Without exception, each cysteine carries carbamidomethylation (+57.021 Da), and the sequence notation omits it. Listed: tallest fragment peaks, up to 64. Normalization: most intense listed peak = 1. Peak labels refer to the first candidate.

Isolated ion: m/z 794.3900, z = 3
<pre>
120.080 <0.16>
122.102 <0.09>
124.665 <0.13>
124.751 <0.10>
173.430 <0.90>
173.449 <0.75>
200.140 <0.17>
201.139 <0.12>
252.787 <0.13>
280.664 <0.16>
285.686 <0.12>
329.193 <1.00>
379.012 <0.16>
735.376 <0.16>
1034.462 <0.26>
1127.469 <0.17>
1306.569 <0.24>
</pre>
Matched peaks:
329.193	y3+ +PGR
1034.462	y9+
1306.569	y13+
735.376	b6+
120.080	imm F
What it could be:
* IAQQFFQLVGGSASECDTIPGR (60%)
Observed mass: 2380.148 Da

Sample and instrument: Taxon: Mus musculus. Immunoprecipitation of SLX/SLXL1 from mouse testis lysate followed by mass spectrometry. Testes from wild type, Slx knockout, Slxl1 knockout and double knockout males were compared to identify interacting proteins. The protein sample was treated with trypsin for digestion. Fragmentation technique: HCD.